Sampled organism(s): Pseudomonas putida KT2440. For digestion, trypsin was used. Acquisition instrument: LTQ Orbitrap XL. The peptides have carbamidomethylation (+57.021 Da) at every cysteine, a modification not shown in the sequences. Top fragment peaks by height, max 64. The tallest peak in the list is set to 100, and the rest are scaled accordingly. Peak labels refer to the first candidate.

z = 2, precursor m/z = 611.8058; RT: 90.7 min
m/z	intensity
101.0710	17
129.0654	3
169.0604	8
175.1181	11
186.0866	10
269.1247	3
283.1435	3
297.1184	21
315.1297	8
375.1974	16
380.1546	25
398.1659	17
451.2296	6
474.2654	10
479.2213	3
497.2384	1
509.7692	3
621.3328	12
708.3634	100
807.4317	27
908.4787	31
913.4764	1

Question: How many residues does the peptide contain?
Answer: 11 residues long.

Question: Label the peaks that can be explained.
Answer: 101.0710 [imm Q] | 169.0604 [b2-H2O] | 175.1181 [y1] | 186.0866 [internal GQ] | 297.1184 [b3-H2O] | 315.1297 [b3] | 375.1974 [y3] | 398.1659 [b4-H2O] | 474.2654 [y4] | 497.2384 [b5-H2O] | 509.7692 [y9-H2O^2] | 621.3328 [y5] | 708.3634 [y6] | 807.4317 [y7] | 908.4787 [y8]

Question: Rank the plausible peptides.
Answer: EGQTVSFVAER
Certainty: 0.99